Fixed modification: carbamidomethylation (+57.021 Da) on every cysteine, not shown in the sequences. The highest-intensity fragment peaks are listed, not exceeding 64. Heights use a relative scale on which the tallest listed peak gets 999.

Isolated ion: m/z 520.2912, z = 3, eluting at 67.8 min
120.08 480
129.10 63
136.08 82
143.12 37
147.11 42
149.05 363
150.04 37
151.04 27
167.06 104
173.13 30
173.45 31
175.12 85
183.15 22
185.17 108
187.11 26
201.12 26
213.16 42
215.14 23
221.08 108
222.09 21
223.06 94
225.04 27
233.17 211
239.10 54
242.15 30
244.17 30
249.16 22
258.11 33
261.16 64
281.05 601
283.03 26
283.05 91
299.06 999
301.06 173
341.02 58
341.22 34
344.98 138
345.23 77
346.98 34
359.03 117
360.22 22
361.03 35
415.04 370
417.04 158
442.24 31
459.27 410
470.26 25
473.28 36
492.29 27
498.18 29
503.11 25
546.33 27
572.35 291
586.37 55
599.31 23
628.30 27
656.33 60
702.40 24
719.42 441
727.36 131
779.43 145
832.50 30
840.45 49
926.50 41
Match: VLQEADAIFINGLR
How sure: almost certain
Modified residues: none
Mass error: +0.2 ppm
Share of listed intensity explained: 33%
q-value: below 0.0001
Fragment annotation:
120.08 480 immonium F
129.10 63 n/a
136.08 82 n/a
143.12 37 n/a
147.11 42 n/a
149.05 363 n/a
150.04 37 n/a
151.04 27 n/a
167.06 104 n/a
173.13 30 n/a
173.45 31 n/a
175.12 85 y1
183.15 22 n/a
185.17 108 a2
187.11 26 n/a
201.12 26 n/a
213.16 42 b2
215.14 23 n/a
221.08 108 n/a
222.09 21 n/a
223.06 94 n/a
225.04 27 n/a
233.17 211 n/a
239.10 54 n/a
242.15 30 n/a
244.17 30 n/a
249.16 22 n/a
258.11 33 internal ADA
261.16 64 n/a
281.05 601 n/a
283.03 26 n/a
283.05 91 n/a
299.06 999 n/a
301.06 173 n/a
341.02 58 n/a
341.22 34 b3
344.98 138 n/a
345.23 77 y3
346.98 34 n/a
359.03 117 n/a
360.22 22 y6++
361.03 35 n/a
415.04 370 n/a
417.04 158 n/a
442.24 31 y4-NH3
459.27 410 y4
470.26 25 b4
473.28 36 n/a
492.29 27 n/a
498.18 29 n/a
503.11 25 n/a
546.33 27 n/a
572.35 291 y5
586.37 55 n/a
599.31 23 n/a
628.30 27 n/a
656.33 60 b6
702.40 24 y6-NH3
719.42 441 y6
727.36 131 b7
779.43 145 n/a
832.50 30 y7
840.45 49 b8
926.50 41 n/a

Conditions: Recorded for this sample: organism: mouse cecal microbiota; treatment: 100% U-13C glucose labelling; medium: deoxygenated M9 medium with 0.3 g/L sodium thioglycolate; setting: anaerobic incubation. Proteins were proteolysed with trypsin. Instrument = Orbitrap Fusion Lumos; fragmentation = HCD.